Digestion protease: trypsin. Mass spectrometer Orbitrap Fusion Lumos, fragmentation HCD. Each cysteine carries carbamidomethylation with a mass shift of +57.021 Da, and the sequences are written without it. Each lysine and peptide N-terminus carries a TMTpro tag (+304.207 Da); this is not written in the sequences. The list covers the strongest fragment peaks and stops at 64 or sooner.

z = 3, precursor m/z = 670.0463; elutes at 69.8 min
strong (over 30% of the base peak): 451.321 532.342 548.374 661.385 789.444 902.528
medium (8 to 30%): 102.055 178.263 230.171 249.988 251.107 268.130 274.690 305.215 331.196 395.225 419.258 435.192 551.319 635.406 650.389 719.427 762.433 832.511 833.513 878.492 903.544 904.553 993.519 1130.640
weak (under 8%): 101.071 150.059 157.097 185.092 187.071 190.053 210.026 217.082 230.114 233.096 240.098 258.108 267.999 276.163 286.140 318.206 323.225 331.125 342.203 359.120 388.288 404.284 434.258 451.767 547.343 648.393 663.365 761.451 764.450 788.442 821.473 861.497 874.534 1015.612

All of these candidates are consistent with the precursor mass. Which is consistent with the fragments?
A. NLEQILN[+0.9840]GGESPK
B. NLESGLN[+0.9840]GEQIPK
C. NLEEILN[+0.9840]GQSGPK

Pick A, NLEQILN[+0.9840]GGESPK. Matched b and y ions: 16 for A, 6 for B and 6 for C.

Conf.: confident, 99%
Matched peaks:
- b4, 789.444
- y2, 548.374
- b3, 661.385
- y1, 451.321
- b5, 902.528
- b2, 532.342
- y2^2+, 274.690
- y3, 635.406
- y6, 878.492
- b1, 419.258
- y7, 993.519
- b7, 1130.640
- Imm-E, 102.055
- tag ion, 305.215
- a4, 761.451
- Imm-Q, 101.071
- b6, 1015.612
- EQ-H2O internal, 240.098
- SP internal, 185.092
- a5, 874.534
- SP-CO internal, 157.097
- y4, 764.450
- EQ internal, 258.108
- LN[+0.9840]G internal, 286.140
- y5, 821.473
- y3^2+, 318.206
- ES internal, 217.082
- GGES internal, 331.125
- N[+0.9840]GGE internal, 359.120
- GE internal, 187.071
- EQ-CO internal, 230.114
- ILN[+0.9840] internal, 342.203